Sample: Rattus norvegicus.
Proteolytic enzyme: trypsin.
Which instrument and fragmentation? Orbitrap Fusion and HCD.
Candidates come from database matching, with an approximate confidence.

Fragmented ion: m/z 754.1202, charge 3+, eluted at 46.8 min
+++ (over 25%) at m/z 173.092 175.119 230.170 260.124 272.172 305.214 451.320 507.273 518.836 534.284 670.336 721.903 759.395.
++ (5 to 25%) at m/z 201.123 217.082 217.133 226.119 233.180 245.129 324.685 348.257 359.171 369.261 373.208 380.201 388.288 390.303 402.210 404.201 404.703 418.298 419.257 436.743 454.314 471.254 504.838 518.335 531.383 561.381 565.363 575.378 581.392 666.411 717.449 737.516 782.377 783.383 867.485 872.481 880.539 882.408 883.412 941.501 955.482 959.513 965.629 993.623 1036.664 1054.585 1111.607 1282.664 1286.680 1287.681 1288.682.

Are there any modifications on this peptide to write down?
Yes, it bears a TMTpro tag on the N-terminus, a TMTpro tag on K1 and a TMTpro tag on K12.

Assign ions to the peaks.
m/z 451.32: y1
m/z 565.36: y2
m/z 666.41: y3
m/z 867.49: y5
m/z 1111.61: y7
m/z 737.52: b1
m/z 369.26: b1(2+)
m/z 454.31: b3(2+)
m/z 1036.66: b4
m/z 518.84: b4(2+)
m/z 575.38: b5(2+)
m/z 359.17: int(PFN)
m/z 305.21: whole tag

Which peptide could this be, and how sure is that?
{"(+304.21)-K(+304.21)VAEIPFNSTNK(+304.21)": "confident"}